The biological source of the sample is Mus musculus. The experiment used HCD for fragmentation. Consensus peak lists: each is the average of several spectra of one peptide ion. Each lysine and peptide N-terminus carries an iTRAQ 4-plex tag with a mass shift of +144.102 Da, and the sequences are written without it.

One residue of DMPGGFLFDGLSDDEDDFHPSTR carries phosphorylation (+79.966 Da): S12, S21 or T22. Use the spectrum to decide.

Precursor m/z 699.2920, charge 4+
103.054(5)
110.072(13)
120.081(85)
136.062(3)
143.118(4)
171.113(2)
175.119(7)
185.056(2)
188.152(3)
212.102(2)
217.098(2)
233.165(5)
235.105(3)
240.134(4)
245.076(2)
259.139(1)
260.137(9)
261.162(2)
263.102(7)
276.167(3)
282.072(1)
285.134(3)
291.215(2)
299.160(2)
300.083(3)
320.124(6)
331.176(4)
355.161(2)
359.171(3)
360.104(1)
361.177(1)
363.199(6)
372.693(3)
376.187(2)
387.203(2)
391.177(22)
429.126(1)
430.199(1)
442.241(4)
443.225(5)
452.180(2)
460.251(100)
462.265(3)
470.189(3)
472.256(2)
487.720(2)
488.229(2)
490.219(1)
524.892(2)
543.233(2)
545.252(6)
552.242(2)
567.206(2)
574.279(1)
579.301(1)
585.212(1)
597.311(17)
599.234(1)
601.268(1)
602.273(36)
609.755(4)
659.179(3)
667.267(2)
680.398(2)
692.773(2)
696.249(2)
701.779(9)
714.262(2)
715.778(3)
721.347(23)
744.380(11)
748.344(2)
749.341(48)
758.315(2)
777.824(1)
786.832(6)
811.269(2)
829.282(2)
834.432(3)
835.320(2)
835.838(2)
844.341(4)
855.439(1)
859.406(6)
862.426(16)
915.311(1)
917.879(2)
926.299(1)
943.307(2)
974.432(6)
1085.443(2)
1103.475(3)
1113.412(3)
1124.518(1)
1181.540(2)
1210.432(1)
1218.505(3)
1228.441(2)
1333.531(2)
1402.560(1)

The ions y5 at 597.311, y6 at 744.380 and y7 at 859.406 fit S12 and not S21. S12 fits y5 at 597.311, y6 at 744.380 and y7 at 859.406; the alternative, T22, fails to. Site assignment: S12 (DMPGGFLFDGLS[+79.9663]DDEDDFHPSTR).

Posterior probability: 0.99
Peak annotations: 175.12 y1 +R, 276.17 y2 +T, 363.20 y3 +S, 460.25 y4 +P, 597.31 y5 +H, 299.16 y5(2+), 744.38 y6 +F, 372.69 y6(2+), 859.41 y7 +D, 974.43 y8 +D, 487.72 y8(2+), 1103.48 y9 +E, 552.24 y9(2+), 1218.51 y10 +D, 609.76 y10(2+), 1333.53 y11 +D, 667.27 y11(2+), 260.14 b1 +D, 391.18 b2 +M, 488.23 b3 +P, 545.25 b4 +G, 602.27 b5 +G, 749.34 b6 +F, 862.43 b7 +L, 1124.52 b9 +FD, 1181.54 b10 +G, 259.14 y2-NH3, 442.24 y4-H2O, 443.23 y4-NH3, 579.30 y5-H2O, 543.23 y9-H2O(2+), 1402.56 y12-H3PO4, 701.78 y12-H3PO4(2+), 758.32 y13-H3PO4(2+), 786.83 y14-H3PO4(2+), 844.34 y15-H3PO4(2+), 917.88 y16-H3PO4(2+), 574.28 a5, 721.35 a6, 834.43 a7, 143.12 int. GL-CO, 171.11 int. GL, 212.10 int. PGG, 233.17 int. FL-CO, 235.11 int. FD-CO, 245.08 int. DE, 261.16 int. FL, 263.10 int. FD, 285.13 int. FH, 320.12 int. FDG, 359.17 int. PGGF, 360.10 int. DDE, 376.19 int. LFD, 472.26 int. PGGFL, 110.07 Imm-H, 120.08 Imm-F